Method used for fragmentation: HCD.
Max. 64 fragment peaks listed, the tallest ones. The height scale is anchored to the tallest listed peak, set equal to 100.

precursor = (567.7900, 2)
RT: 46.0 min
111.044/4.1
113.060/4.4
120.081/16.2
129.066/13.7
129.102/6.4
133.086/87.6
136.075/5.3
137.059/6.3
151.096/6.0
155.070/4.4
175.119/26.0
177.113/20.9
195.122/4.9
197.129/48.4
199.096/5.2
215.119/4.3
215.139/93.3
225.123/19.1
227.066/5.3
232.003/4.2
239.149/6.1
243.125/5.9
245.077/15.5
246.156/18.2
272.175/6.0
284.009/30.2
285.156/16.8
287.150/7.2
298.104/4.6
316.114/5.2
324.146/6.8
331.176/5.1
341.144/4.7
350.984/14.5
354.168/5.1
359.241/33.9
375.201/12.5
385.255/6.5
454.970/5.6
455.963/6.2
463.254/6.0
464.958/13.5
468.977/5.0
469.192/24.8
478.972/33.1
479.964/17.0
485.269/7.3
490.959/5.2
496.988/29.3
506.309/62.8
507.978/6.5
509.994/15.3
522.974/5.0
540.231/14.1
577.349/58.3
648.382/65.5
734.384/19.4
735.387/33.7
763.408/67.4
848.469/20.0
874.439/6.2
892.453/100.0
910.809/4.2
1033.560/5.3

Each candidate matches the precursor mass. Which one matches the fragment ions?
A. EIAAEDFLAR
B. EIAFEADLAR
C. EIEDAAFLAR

Result: C, EIEDAAFLAR. A count of matched b and y ions gives 5 for A, 4 for B and 8 for C.

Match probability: 90%
Ion assignments:
- Imm-F, 120.08
- y1, 175.12
- a2, 215.14
- b2-H2O, 225.12
- int(ED-H2O), 227.07
- int(ED), 245.08
- y2, 246.16
- int(EDA-H2O), 298.10
- int(EDA), 316.11
- b3-H2O, 354.17
- y3, 359.24
- b4-H2O, 469.19
- y4, 506.31
- b5-H2O, 540.23
- y5, 577.35
- y6, 648.38
- y7, 763.41
- y8-H2O, 874.44
- y8, 892.45